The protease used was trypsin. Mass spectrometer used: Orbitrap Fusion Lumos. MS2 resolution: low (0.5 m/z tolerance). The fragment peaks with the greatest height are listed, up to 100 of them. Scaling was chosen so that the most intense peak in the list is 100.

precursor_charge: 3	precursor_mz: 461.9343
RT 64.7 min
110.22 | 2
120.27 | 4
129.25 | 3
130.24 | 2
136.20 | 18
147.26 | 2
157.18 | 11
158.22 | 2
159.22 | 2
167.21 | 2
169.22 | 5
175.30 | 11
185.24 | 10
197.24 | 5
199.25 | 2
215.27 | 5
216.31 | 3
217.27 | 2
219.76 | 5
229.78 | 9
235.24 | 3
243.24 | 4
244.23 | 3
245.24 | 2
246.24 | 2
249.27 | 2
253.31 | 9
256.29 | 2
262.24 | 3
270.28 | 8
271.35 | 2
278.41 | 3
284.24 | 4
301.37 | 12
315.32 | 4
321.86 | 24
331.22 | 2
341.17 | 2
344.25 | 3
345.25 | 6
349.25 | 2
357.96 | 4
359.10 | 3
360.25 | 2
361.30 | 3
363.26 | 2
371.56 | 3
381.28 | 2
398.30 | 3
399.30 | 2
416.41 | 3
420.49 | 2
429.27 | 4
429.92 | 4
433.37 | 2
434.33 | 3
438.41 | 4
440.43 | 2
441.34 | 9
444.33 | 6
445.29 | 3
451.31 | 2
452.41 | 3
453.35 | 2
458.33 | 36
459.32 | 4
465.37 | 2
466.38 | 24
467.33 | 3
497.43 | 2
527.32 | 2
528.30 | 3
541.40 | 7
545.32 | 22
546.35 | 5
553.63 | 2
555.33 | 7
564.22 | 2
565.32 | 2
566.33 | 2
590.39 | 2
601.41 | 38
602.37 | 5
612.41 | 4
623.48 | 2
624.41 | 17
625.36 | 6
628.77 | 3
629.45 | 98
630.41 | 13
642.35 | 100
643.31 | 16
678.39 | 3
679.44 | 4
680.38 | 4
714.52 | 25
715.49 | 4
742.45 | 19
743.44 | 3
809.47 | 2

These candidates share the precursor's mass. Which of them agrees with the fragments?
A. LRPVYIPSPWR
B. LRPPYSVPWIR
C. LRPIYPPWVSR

A, namely LRPVYIPSPWR. Matched b and y ions: 14 for A, 4 for B and 8 for C.

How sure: very high, 99%
Fragment annotation:
m/z 136.20: imm(Y)
m/z 157.18: y1-H2O
m/z 175.30: y1 or b3-H2O++
m/z 229.78: y3++
m/z 253.31: b2-NH3
m/z 270.28: b2
m/z 321.86: y5++
m/z 344.25: y2-NH3
m/z 349.25: b3-H2O
m/z 361.30: y2
m/z 441.34: y3-NH3
m/z 458.33: y3
m/z 459.32: y3 isotope
m/z 466.38: b4
m/z 467.33: b4 isotope
m/z 545.32: y4
m/z 546.35: y4 isotope
m/z 624.41: y5-H2O
m/z 629.45: b5
m/z 630.41: b5 isotope
m/z 642.35: y5
m/z 643.31: y5 isotope
m/z 742.45: b6
m/z 743.44: b6 isotope